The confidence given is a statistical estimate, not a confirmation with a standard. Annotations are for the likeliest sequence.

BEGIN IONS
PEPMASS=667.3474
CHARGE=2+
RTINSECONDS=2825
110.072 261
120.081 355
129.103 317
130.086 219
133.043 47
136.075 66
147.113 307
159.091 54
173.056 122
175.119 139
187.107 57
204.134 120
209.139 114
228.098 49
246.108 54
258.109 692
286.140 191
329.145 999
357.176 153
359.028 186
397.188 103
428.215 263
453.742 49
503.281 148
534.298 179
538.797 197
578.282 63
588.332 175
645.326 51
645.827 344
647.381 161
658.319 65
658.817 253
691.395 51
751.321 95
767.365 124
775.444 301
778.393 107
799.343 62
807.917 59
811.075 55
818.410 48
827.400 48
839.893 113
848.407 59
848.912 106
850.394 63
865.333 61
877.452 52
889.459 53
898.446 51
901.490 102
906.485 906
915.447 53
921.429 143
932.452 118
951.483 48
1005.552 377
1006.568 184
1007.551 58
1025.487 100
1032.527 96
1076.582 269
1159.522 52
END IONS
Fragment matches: 147.113 y(1) +K | 534.298 y(5) | 647.381 y(6) +L | 775.444 y(7) +Q | 906.485 y(8) +M | 453.742 y(8)²⁺ | 1005.552 y(9) +V | 503.281 y(9)²⁺ | 1076.582 y(10) +A | 538.797 y(10)²⁺ | 588.332 y(11)²⁺ +V | 258.109 b(2) +[+43.0058]-DV | 329.145 b(3) +A | 428.215 b(4) +V | 129.103 y(1)-H2O | 130.086 y(1)-NH3 | 889.459 y(8)-NH3
Ranking:
- [+43.0058]-DVAVMQLRSGSK - 98%
Elemental formula: C54H96N18O19S; Precursor error: -1.3 ppm; Share of listed intensity explained: 53%; Backbone bonds with an ion: 8 of 11; Species: Homo sapiens

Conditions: Material from Homo sapiens was analysed. Recorded for this sample: strain: U2OS; treatment: untreated; time: 0 h; extract: His10-SUMO-2 conjugate purification (denaturing). The proteins underwent trypsin digestion. MS2 fragmentation method: HCD.